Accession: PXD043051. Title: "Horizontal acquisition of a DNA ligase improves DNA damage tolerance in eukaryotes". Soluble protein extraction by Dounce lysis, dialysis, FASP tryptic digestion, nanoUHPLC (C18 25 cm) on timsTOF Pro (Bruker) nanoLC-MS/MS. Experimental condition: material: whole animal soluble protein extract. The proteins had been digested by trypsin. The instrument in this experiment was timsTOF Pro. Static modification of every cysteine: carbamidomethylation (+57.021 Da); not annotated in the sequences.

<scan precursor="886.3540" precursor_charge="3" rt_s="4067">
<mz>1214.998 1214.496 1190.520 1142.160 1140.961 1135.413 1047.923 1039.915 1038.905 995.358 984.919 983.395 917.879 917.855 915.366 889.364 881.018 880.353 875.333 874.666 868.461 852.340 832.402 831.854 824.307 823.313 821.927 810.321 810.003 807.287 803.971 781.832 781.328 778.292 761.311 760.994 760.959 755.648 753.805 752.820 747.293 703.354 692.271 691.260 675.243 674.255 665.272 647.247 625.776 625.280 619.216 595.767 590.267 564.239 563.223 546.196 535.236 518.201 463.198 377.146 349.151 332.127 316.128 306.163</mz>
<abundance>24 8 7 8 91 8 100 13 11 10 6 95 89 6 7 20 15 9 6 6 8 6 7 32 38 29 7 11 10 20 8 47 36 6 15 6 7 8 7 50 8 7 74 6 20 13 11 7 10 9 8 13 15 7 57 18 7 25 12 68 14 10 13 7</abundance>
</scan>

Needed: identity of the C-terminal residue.
R, arginine.

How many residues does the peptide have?
The peptide has 22 residues.

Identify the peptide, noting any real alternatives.
DNFWEMGDTGPCGPCTEIHYDR
How sure: very high
Close rivals: none

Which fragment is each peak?
m/z 316.128: int. WE
m/z 349.151: a3+
m/z 377.146: b3+
m/z 463.198: int. FWE
m/z 546.196: b4-NH3+
m/z 563.223: b4+
m/z 590.267: y4+
m/z 595.767: y9++
m/z 674.255: b5-H2O+
m/z 675.243: b5-NH3+
m/z 692.271: b5+
m/z 703.354: y5+
m/z 752.820: y12++
m/z 781.328: y13++
m/z 781.832: y13++ isotope
m/z 810.003: y20+++
m/z 823.313: b6+
m/z 831.854: y14++
m/z 832.402: y6+
m/z 880.353: p-H2O+++
m/z 889.364: y15++
m/z 917.879: y16++
m/z 983.395: y17++
m/z 995.358: b8+
m/z 1038.905: y18-H2O++
m/z 1047.923: y18++
m/z 1135.413: b10-H2O+
m/z 1140.961: y19++
m/z 1190.520: y9+
m/z 1214.496: y20++